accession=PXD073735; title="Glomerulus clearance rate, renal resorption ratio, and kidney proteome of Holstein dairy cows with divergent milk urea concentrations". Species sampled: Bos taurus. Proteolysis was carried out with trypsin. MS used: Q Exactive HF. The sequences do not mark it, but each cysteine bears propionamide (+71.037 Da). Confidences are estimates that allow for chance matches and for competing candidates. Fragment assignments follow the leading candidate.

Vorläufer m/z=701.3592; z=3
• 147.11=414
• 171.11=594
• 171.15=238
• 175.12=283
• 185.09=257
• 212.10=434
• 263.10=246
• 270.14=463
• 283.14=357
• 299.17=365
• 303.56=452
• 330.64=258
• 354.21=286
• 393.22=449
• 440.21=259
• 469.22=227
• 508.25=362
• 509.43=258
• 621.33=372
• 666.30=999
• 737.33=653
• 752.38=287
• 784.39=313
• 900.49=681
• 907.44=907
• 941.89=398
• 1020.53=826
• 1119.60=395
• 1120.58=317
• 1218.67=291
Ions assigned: 440.21: y3 +HFH | 666.30: y5 +PE | 737.33: y6 +A | 907.44: y8 +GL | 1020.53: y9 +I | 1119.60: y10 +V | 1218.67: y11 +V | 171.11: b2 +GI | 299.17: b3 +Q | 212.10: int PN | 283.14: int PNA
Match: GIQTSDPNAVVIGLAPEHFH - 0.90
Chemical formula: C94H144N26O29; Error: -1.7 ppm; Explained intensity: 48%; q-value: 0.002; Protein's organism: Bos taurus; Neutral mass: 2101.056 Da; Specificity: one end was not made by the enzyme